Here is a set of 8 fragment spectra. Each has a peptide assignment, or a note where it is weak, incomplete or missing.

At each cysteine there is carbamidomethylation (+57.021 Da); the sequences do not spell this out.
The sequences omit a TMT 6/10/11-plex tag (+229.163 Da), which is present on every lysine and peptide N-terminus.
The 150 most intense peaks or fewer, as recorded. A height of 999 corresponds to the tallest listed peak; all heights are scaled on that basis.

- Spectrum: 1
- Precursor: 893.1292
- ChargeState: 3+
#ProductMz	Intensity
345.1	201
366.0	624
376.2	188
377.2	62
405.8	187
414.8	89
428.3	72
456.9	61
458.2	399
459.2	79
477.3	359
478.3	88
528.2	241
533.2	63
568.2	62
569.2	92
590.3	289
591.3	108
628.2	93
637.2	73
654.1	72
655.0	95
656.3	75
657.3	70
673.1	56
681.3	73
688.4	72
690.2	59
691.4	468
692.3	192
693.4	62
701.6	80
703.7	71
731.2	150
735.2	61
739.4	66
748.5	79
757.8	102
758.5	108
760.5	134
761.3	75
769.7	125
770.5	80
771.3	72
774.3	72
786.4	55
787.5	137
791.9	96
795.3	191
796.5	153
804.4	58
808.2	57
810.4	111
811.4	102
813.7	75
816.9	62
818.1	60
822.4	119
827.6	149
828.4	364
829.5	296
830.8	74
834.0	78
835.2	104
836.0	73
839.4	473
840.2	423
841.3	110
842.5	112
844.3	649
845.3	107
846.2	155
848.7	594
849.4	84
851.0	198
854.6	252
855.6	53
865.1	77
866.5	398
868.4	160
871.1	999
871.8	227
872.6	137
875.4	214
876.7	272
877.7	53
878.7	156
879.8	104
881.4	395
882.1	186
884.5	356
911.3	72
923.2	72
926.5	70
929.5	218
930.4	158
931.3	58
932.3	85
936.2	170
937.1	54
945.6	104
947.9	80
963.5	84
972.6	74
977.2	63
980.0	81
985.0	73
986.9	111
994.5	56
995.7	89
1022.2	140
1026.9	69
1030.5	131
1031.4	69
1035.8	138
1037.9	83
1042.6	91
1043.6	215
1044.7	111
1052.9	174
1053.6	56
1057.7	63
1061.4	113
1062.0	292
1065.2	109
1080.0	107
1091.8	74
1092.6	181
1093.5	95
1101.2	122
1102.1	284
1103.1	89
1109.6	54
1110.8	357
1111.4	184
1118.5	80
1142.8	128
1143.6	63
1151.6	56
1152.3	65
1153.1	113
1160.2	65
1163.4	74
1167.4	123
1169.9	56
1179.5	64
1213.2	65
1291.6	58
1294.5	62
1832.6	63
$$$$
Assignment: DIPTNS(ph)PELEETLTHTITK (confidence 0.98)
Observed mass: 2676.366 Da
Fragment assignments:
376.2: y(1)
477.3: y(2)
590.3: y(3)
691.4: y(4)
828.4: y(5)
414.8: y(5)++
929.5: y(6)
1042.6: y(7)
701.6: y(10)++
757.8: y(11)++
822.4: y(12)++
871.1: y(13)++
1062.0: y(16)++
1110.8: y(17)++
345.1: b(1)
458.2: b(2)
656.3: b(4)
1163.4: b(8)
875.4: b(13)++
1101.2: b(17)++
1151.6: b(18)++
810.4: y(5)-H2O
839.4: b(6)-H3PO4
377.2: y(1) iso1
478.3: y(2) iso1
591.3: y(3) iso1
692.3: y(4) iso1
930.4: y(6) iso1

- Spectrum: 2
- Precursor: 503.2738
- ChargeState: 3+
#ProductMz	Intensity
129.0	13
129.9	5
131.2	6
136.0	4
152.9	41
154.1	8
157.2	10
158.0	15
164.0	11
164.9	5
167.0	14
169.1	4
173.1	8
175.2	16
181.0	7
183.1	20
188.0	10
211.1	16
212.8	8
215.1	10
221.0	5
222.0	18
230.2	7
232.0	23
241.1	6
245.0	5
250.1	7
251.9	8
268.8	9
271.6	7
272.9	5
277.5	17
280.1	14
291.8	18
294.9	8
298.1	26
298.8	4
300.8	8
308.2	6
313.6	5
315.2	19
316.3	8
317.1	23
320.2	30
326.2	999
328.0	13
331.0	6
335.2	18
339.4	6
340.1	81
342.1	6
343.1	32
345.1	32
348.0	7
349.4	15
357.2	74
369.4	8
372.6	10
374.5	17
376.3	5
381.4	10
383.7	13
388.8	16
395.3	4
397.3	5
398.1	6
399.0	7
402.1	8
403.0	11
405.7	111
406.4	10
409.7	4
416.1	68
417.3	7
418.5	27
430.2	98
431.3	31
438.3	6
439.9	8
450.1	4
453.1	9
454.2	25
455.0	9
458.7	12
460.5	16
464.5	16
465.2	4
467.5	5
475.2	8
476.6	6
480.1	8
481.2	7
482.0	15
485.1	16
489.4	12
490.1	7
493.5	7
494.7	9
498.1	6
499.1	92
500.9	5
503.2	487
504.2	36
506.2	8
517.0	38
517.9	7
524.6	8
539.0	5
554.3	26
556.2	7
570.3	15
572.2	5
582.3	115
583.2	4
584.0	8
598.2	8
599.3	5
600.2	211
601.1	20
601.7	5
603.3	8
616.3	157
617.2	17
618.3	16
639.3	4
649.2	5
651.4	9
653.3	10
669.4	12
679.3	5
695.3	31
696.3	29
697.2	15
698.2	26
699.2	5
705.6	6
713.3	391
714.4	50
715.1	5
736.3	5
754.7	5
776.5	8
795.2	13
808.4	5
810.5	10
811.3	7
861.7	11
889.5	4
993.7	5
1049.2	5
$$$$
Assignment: LSST(ph)PPLSALGR (confidence 0.60); else LSS(ph)TPPLSALGR (confidence 0.35); else LS(ph)STPPLSALGR (confidence 0.05)
Positional isomers that this scan does not fully resolve.
Observed mass: 1506.800 Da
Fragment assignments (best match):
232.0: y(2)
345.1: y(3)
416.1: y(4)
616.3: y(6)
713.3: y(7)
357.2: y(7)++
405.7: y(8)++
343.1: b(1)
430.2: b(2)
698.2: b(4)
582.3: b(9)++
695.3: y(7)-H2O
499.1: b(3)-H2O
600.2: b(4)-H3PO4
454.2: b(7)-H3PO4++
417.3: y(4) iso1
431.3: b(2) iso1
601.1: b(4)-H3PO4 iso1
617.2: y(6) iso1
699.2: b(4) iso1
714.4: y(7) iso1

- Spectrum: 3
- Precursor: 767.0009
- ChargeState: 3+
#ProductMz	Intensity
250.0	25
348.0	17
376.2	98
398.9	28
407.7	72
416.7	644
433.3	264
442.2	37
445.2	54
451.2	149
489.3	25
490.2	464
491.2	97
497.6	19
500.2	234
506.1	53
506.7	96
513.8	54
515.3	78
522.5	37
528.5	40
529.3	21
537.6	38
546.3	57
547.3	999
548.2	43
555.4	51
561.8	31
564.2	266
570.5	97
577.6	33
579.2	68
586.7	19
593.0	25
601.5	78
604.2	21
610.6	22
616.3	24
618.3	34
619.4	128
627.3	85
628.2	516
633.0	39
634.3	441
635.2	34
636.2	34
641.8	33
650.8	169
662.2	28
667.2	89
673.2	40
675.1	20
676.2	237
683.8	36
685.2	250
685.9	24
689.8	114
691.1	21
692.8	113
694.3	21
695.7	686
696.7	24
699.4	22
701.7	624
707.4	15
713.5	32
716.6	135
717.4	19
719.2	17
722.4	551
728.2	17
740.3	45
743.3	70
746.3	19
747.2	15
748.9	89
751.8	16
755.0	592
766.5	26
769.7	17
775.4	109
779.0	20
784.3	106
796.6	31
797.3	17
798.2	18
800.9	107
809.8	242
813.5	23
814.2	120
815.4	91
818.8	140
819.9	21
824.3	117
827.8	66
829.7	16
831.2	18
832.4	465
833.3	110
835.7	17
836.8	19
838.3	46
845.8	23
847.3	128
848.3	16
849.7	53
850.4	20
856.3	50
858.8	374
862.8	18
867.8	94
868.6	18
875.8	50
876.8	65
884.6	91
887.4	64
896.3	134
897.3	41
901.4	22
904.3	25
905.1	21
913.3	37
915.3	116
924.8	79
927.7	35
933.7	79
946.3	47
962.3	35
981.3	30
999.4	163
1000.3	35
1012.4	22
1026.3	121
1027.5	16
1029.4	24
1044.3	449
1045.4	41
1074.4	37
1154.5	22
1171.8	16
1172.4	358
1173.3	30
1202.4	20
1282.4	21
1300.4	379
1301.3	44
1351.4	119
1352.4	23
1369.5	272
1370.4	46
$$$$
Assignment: SQS(ph)SDTEQQS(ph)PTSGGGK (confidence 0.70); else SQSS(ph)DTEQQS(ph)PTSGGGK (confidence 0.20); else S(ph)QSSDTEQQS(ph)PTSGGGK (confidence 0.10)
Positional isomers that this scan does not fully resolve.
Observed mass: 2297.981 Da
Fragment assignments (best match):
376.2: y(1)
433.3: y(2)
490.2: y(3)
547.3: y(4)
634.3: y(5)
832.4: y(7)
416.7: y(7)++
999.4: y(8)
500.2: y(8)++
564.2: y(9)++
628.2: y(10)++
692.8: y(11)++
743.3: y(12)++
800.9: y(13)++
445.2: b(2)
699.4: b(4)
814.2: b(5)
915.3: b(6)
1044.3: b(7)
1172.4: b(8)
1300.4: b(9)
650.8: b(9)++
876.8: b(13)++
962.3: b(16)++
529.3: y(4)-H2O
616.3: y(5)-H2O
901.4: y(8)-H3PO4
451.2: y(8)-H3PO4++
515.3: y(9)-H3PO4++
619.4: y(10)-H2O++
694.3: y(12)-H3PO4++
946.3: b(7)-H3PO4
1026.3: b(7)-H2O
1074.4: b(8)-H3PO4
1202.4: b(9)-H3PO4
1369.5: b(10)-H3PO4
685.2: b(10)-H3PO4++
784.3: b(12)-H3PO4++
824.3: b(12)-H2O++
827.8: b(13)-H3PO4++
867.8: b(13)-H2O++
856.3: b(14)-H3PO4++
896.3: b(14)-H2O++
913.3: b(16)-H3PO4++
491.2: y(3) iso1
548.2: y(4) iso1
635.2: y(5) iso1
1000.3: y(8) iso1
1045.4: b(7) iso1
1173.3: b(8) iso1
1301.3: b(9) iso1
1370.4: b(10)-H3PO4 iso1

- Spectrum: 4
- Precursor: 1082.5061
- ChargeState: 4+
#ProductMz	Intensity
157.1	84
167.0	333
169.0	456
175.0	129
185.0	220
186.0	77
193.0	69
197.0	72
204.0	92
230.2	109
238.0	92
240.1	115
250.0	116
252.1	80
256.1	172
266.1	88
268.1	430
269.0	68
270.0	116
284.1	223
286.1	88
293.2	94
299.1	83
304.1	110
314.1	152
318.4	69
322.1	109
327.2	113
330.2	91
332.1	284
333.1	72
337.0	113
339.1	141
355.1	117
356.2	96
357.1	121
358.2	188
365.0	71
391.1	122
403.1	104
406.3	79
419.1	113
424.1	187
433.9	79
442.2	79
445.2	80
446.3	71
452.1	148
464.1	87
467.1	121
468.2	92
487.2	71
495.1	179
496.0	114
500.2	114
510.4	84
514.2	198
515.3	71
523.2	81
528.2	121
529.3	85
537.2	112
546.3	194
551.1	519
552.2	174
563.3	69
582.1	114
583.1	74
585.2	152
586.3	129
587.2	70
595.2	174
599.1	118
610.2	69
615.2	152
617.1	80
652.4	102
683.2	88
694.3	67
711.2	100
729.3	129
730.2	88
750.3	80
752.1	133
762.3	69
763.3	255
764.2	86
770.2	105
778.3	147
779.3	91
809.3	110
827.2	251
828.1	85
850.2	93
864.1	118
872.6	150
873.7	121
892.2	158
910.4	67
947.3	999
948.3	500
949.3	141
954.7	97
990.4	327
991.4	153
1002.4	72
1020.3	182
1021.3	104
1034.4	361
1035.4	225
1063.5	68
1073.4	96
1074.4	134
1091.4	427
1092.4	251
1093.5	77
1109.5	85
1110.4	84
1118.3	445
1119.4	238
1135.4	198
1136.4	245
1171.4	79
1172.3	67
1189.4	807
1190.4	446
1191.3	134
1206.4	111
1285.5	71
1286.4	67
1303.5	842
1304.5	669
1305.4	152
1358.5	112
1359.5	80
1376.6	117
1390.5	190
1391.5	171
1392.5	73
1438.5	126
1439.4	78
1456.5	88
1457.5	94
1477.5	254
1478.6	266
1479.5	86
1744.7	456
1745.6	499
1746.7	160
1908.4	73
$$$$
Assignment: QS(ph)SASGYQAPSTPSFPVSPAYYPGLSSPATSPSPDSAAFR (confidence 0.60); else QSS(ph)ASGYQAPSTPSFPVSPAYYPGLSSPATSPSPDSAAFR (confidence 0.35); else QSSAS(ph)GYQAPSTPSFPVSPAYYPGLSSPATSPSPDSAAFR (confidence 0.05)
Positional isomers that this scan does not fully resolve.
Observed mass: 4325.995 Da
Fragment assignments (best match):
175.0: y(1)
322.1: y(2)
197.0: y(3)++
464.1: y(4)
551.1: y(5)
763.3: y(7)
850.2: y(8)
947.3: y(9)
1034.4: y(10)
1135.4: y(11)
1206.4: y(12)
1303.5: y(13)
652.4: y(13)++
1390.5: y(14)
1477.5: y(15)
1744.7: y(18)
358.2: b(1)
683.2: b(4)
770.2: b(5)
827.2: b(6)
990.4: b(7)
1118.3: b(8)
1189.4: b(9)
304.1: y(2)-H2O
1285.5: y(13)-H2O
514.2: b(3)-H3PO4
585.2: b(4)-H3PO4
752.1: b(5)-H2O
729.3: b(6)-H3PO4
365.0: b(6)-H3PO4++
892.2: b(7)-H3PO4
1020.3: b(8)-H3PO4
1091.4: b(9)-H3PO4
1171.4: b(9)-H2O
1456.5: b(12)-H2O
1457.5: b(12)-NH3
330.2: a(1)
1376.6: b(12)-H3PO4 or b(25)-H3PO4++
515.3: b(3)-H3PO4 iso1
552.2: y(5) iso1
764.2: y(7) iso1
828.1: b(6) iso1
948.3: y(9) iso1
991.4: b(7) iso1
1021.3: b(8)-H3PO4 iso1
1035.4: y(10) iso1
1092.4: b(9)-H3PO4 iso1
1119.4: b(8) iso1
1190.4: b(9) iso1
1304.5: y(13) iso1
1391.5: y(14) iso1
1478.6: y(15) iso1
1745.6: y(18) iso1

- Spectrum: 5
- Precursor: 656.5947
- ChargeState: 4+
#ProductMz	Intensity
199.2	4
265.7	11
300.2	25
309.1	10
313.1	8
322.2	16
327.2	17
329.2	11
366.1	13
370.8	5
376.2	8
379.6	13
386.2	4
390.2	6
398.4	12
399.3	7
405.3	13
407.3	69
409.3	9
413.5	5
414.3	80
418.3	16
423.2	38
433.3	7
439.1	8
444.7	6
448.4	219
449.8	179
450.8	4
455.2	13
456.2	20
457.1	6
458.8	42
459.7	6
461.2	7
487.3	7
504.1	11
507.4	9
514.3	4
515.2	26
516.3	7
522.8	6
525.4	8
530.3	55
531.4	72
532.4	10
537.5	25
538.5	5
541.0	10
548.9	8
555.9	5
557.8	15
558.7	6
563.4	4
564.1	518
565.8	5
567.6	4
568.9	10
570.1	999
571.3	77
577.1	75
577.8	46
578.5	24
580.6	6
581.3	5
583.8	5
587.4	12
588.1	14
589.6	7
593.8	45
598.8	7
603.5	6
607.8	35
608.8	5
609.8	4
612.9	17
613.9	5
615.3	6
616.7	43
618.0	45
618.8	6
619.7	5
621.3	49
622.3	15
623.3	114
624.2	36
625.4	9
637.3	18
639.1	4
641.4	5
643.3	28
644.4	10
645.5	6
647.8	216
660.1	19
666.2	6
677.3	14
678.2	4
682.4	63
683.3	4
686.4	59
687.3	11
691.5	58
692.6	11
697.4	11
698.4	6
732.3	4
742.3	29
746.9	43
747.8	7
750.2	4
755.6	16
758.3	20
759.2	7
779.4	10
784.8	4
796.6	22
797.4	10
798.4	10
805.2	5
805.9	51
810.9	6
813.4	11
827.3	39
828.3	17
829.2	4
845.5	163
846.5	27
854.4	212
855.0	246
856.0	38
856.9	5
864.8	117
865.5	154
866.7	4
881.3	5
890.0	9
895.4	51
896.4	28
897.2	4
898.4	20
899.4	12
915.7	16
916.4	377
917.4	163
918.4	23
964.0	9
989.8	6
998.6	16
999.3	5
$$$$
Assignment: VGEQDSAPTQEKPTS(ph)PGK (confidence 0.98)
Observed mass: 2622.350 Da
Fragment assignments:
530.3: y(3)
895.4: y(6)
448.4: y(6)++
691.5: y(8)++
854.4: y(11)++
570.1: y(11)+++
515.2: b(3)
643.3: b(4)
758.3: b(5)
916.4: b(7)
686.4: b(11)++
864.8: b(12)++
300.2: y(4)-H3PO4++
577.8: y(7)-H3PO4++
564.1: y(11)-H2O+++
827.3: b(6)-H2O
845.5: b(6) or y(11)-H2O++
516.3: b(3) iso1
644.4: b(4) iso1
759.2: b(5) iso1
828.3: b(6)-H2O iso1
896.4: y(6) iso1
917.4: b(7) iso1

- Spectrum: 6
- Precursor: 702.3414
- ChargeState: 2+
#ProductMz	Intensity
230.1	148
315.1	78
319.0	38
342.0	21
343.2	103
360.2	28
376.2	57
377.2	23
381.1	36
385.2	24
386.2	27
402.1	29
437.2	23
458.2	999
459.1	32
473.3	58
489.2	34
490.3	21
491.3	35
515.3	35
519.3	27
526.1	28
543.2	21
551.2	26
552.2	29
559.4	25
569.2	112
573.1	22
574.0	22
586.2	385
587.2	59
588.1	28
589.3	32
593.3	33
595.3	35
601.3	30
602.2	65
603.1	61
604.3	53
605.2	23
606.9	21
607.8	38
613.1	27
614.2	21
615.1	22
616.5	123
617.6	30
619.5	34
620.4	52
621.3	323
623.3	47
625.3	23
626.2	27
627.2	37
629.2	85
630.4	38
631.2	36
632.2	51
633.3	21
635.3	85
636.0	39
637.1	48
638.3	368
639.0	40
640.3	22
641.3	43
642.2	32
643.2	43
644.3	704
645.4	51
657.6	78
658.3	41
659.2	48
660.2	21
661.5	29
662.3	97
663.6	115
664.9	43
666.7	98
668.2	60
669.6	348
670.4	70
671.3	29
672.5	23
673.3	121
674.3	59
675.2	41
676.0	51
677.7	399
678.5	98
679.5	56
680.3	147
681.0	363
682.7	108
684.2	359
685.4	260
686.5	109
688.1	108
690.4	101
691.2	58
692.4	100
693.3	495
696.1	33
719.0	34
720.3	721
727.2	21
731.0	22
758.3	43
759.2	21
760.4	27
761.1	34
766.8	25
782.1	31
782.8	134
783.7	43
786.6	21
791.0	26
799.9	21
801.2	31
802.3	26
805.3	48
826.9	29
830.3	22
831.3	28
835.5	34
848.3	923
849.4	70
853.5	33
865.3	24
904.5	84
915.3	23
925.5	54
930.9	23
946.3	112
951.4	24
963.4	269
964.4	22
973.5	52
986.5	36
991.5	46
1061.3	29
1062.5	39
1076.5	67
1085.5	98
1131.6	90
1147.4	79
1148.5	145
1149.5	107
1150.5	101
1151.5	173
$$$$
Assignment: LDYVPSSAS(ph)R (confidence 0.98)
Observed mass: 1402.668 Da
Fragment assignments:
342.0: y(2)
684.2: y(6)
946.3: y(8)
1061.3: y(9)
343.2: b(1)
458.2: b(2)
621.3: b(3)
720.3: b(4)
904.5: b(6)
991.5: b(7)
1062.5: b(8)
402.1: y(4)-H3PO4
489.2: y(5)-H3PO4
569.2: y(5)-H2O
586.2: y(6)-H3PO4
848.3: y(8)-H3PO4
963.4: y(9)-H3PO4
973.5: b(7)-H2O
1131.6: b(9)-H3PO4
593.3: a(3)
692.4: a(4)
693.3: precursor-H2O++
459.1: b(2) iso1
849.4: y(8)-H3PO4 iso1
964.4: y(9)-H3PO4 iso1

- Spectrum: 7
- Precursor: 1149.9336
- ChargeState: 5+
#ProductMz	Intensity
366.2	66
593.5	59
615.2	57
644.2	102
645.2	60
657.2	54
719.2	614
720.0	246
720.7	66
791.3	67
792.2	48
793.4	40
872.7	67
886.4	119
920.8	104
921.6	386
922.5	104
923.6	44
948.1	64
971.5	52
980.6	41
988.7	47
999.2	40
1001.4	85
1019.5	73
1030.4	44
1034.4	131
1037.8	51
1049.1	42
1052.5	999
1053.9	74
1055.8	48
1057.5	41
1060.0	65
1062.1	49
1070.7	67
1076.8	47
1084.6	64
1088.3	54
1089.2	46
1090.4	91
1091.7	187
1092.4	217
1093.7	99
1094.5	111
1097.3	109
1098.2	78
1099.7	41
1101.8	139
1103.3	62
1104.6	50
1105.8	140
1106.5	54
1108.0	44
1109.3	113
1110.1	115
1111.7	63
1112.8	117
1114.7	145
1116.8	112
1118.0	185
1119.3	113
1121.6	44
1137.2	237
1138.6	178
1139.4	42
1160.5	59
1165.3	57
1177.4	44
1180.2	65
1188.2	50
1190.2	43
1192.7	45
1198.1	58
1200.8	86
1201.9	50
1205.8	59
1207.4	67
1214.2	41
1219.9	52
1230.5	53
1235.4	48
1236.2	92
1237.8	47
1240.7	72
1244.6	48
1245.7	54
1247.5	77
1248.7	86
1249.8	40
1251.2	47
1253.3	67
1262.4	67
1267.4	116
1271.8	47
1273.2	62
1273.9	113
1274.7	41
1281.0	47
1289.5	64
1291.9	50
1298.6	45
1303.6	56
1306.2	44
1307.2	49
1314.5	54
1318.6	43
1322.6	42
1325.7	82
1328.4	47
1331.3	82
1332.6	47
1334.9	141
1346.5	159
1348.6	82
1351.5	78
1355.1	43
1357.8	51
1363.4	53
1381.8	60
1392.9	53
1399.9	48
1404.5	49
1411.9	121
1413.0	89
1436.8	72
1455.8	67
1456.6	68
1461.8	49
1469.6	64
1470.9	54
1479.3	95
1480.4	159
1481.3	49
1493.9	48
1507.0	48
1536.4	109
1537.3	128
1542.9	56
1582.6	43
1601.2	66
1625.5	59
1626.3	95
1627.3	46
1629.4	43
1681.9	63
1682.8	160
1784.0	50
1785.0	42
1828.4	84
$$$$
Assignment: unknown
Observed mass: 5744.632 Da

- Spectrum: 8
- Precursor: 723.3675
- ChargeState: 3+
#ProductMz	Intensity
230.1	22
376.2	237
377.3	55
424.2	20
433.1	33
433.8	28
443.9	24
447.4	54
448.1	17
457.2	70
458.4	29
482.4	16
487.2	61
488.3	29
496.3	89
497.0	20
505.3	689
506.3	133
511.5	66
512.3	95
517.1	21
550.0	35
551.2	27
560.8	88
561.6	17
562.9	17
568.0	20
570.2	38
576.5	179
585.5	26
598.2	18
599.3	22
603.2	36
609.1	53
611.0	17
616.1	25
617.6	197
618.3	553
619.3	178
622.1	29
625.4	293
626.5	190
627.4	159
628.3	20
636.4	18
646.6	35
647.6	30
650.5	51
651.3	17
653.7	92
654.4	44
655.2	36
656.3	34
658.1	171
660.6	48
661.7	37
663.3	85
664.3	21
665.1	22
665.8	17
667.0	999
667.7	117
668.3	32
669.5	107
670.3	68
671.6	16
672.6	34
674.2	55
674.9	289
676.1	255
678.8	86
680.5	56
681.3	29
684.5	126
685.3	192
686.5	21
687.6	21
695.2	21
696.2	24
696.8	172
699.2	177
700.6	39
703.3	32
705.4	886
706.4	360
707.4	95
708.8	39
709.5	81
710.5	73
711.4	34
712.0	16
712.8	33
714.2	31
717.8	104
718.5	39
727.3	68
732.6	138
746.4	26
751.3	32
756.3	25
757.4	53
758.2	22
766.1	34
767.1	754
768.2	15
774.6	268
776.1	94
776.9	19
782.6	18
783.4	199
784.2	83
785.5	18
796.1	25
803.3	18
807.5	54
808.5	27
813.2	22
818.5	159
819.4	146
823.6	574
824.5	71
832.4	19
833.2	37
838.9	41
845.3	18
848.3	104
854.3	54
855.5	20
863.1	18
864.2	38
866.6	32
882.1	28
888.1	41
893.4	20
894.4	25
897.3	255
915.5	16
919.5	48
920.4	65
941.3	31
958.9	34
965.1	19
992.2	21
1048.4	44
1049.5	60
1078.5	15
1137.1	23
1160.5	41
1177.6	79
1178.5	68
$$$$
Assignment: AS(ph)SLDAHEETISIEK (confidence 0.55); else ASS(ph)LDAHEETISIEK (confidence 0.45)
Positional isomers that this scan does not fully resolve.
Observed mass: 2167.081 Da
Fragment assignments (best match):
376.2: y(1)
505.3: y(2)
618.3: y(3)
705.4: y(4)
818.5: y(5)
919.5: y(6)
1177.6: y(8)
658.1: y(9)++
668.3: b(4)
783.4: b(5)
854.3: b(6)
496.3: b(7)++
560.8: b(8)++
625.4: b(9)++
732.6: b(11)++
776.1: b(12)++
897.3: b(14)++
684.5: y(10)-H2O++
685.3: b(5)-H3PO4
756.3: b(6)-H3PO4
576.5: b(9)-H3PO4++
667.0: b(10)-H2O++
767.1: b(12)-H2O++
823.6: b(13)-H2O++
377.3: y(1) iso1
506.3: y(2) iso1
619.3: y(3) iso1
686.5: b(5)-H3PO4 iso1
706.4: y(4) iso1
784.2: b(5) iso1
855.5: b(6) iso1
1178.5: y(8) iso1

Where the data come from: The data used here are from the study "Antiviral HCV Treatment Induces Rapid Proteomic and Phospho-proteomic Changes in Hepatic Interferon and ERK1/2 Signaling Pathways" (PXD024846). Species of origin: Homo sapiens. The instrument used was Orbitrap Fusion. Fragments were measured at unit resolution, so match them within 0.5 m/z.